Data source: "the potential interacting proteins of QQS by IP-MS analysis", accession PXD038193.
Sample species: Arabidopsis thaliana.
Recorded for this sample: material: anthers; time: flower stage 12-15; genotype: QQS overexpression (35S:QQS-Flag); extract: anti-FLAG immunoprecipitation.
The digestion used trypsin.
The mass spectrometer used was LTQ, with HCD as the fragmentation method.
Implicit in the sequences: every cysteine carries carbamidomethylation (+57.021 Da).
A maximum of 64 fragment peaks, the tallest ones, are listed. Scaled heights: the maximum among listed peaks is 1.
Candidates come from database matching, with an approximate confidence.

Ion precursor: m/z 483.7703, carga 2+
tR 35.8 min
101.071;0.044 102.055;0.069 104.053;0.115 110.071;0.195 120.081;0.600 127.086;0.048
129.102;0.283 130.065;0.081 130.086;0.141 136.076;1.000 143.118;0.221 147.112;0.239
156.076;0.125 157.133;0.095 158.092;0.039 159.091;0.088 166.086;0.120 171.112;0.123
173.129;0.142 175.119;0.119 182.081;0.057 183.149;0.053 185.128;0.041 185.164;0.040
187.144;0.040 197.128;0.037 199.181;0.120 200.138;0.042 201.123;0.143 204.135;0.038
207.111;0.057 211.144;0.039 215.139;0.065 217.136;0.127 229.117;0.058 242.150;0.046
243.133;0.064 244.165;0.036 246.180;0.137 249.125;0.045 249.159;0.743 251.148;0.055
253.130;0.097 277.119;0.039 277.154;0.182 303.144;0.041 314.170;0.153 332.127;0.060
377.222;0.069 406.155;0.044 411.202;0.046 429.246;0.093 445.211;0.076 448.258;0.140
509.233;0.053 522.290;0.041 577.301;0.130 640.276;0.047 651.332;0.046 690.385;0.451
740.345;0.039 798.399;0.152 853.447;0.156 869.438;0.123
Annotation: 102.06 E immonium | 104.05 M immonium | 129.10 y1-H2O | 130.09 y1-NH3 | 136.08 Y immonium | 147.11 y1 | 215.14 internal LE-CO | 243.13 internal LE | 246.18 y2 | 249.16 a2 | 277.15 b2 | 314.17 internal LEA | 332.13 internal EAM | 377.22 y3 | 445.21 internal LEAM | 448.26 y4 | 577.30 y5 | 690.39 y6 | 853.45 y7
Assignment: LYLEAMVK
Posterior probability: 0.99
Lower-ranked matches: nothing close
Precursor error: +0.5 ppm
Backbone bonds with an ion: 7 of 7